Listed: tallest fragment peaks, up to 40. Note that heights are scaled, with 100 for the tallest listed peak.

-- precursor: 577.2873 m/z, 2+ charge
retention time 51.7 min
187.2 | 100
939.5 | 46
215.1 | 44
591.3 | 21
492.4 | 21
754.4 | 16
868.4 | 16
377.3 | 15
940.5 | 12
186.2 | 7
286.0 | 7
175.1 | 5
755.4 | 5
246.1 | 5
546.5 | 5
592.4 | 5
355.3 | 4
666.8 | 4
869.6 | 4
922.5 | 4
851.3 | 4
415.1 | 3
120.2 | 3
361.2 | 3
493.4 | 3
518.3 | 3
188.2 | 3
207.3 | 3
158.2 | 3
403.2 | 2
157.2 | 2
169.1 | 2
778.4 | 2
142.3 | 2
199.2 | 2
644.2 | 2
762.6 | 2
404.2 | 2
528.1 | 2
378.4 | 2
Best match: TLANYVDMAR (high, 99%)
Mods: none
Chemical formula: C49H80N14O16S
Monoisotopic mass: 1152.5597 Da
Intensity explained: 85%
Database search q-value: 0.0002
Organism: Methylorubrum extorquens
Order not fixed by the main ion series: T1-L2
Ions assigned: 157.2 -> y1-H2O; 158.2 -> y1-NH3; 175.1 -> y1; 187.2 -> a2; 215.1 -> b2; 246.1 -> y2; 286.0 -> b3; 377.3 -> y3; 378.4 -> y3 M+1; 492.4 -> y4; 493.4 -> y4 M+1; 591.3 -> y5; 592.4 -> y5 M+1; 754.4 -> y6; 755.4 -> y6 M+1; 868.4 -> y7; 869.6 -> y7 M+1; 922.5 -> y8-NH3; 939.5 -> y8; 940.5 -> y8 M+1

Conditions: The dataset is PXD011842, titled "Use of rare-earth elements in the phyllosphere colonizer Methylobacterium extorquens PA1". The material is from Methylorubrum extorquens PA1. Sample conditions: strain: PA1; material: bacterial cells. Protease for the digest: trypsin. Peptides were fragmented with HCD and the spectra were recorded on Orbitrap Fusion. Fragments were measured at unit resolution, so match them within 0.5 m/z.